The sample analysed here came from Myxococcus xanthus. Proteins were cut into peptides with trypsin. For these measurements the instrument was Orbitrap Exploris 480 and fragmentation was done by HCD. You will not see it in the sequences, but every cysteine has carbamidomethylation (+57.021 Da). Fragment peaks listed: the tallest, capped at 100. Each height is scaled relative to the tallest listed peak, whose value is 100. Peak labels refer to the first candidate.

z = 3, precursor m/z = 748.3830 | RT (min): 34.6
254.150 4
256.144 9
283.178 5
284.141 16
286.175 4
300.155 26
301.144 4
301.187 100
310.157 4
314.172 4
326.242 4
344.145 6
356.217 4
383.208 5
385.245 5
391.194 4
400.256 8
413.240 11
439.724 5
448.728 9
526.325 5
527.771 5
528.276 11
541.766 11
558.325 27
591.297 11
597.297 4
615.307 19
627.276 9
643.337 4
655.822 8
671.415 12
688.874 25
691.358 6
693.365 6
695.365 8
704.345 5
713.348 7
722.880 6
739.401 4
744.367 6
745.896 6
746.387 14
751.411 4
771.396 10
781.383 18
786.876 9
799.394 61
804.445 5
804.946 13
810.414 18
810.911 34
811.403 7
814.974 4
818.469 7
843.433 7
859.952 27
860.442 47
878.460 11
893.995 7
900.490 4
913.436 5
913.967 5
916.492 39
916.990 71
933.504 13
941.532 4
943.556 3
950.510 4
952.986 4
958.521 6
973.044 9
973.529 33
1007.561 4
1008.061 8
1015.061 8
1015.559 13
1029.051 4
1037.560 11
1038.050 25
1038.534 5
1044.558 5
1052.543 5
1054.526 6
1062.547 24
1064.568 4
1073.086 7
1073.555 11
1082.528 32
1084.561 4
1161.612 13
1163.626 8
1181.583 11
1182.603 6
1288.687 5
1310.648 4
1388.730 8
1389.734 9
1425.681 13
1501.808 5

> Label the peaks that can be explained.
y3 at 301.187; y4 at 400.256; y6 at 558.325; y7 at 671.415; y8 at 818.469; y9 at 933.504; y10 at 1062.547; y11 at 1161.612; y13++ at 722.880; b4 at 528.276; b5 at 615.307; b7 at 799.394; b8++ at 448.728; b9 at 1082.528; b9++ at 541.766; b10 at 1181.583; b10++ at 591.297; b11 at 1310.648; b11++ at 655.822; b12 at 1425.681; b12++ at 713.348; b13++ at 786.876; y3-H2O at 283.178; y9-NH3 at 916.492; y17-H2O++ at 913.967; b5-H2O at 597.297; b7-H2O at 781.383; b7-H2O++ at 391.194; b8-H2O++ at 439.724; b16-H2O++ at 913.436; a7 at 771.396; a9 at 1054.526; internal-VPG at 254.150; internal-PW-CO at 256.144; internal-PW at 284.141; internal-VED at 344.145; internal-PWV at 383.208; internal-PWVED at 627.276

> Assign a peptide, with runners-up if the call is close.
RLEESPSPWVEDFLGTVPGK
P(correct): 0.99

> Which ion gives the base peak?
m/z 301.187 is labelled y3, which refers to the last 3 residues (PGK), charge 1+.

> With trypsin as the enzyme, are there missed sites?
1, namely after R1.